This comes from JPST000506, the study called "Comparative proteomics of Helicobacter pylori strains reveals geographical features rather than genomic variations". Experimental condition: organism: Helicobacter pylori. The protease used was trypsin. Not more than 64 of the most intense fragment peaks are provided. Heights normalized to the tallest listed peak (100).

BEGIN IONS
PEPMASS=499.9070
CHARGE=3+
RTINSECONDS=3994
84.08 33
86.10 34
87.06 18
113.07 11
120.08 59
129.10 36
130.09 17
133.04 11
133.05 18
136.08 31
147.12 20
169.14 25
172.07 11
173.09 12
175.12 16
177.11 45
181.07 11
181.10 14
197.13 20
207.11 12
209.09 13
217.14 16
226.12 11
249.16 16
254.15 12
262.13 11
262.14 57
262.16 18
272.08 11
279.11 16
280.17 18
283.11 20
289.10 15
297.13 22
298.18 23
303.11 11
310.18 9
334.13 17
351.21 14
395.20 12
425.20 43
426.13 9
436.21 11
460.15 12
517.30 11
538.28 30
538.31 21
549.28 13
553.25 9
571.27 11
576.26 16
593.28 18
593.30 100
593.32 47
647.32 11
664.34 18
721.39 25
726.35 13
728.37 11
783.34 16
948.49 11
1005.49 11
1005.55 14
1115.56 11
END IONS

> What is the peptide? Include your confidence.
GFC(cam)QGNLKPTYGR - 0.99

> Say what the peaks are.
120.08  immonium F
133.04  immonium C(cam)
136.08  immonium Y
175.12  y1
395.20  y3
460.15  int. C(cam)QGN
576.26  y5-NH3
593.30  y5
647.32  y11++
721.39  y6
1005.55  y9

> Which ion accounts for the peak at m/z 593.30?
m/z 593.30 is labelled y5, which refers to the last 5 residues (PTYGR), charge 1+.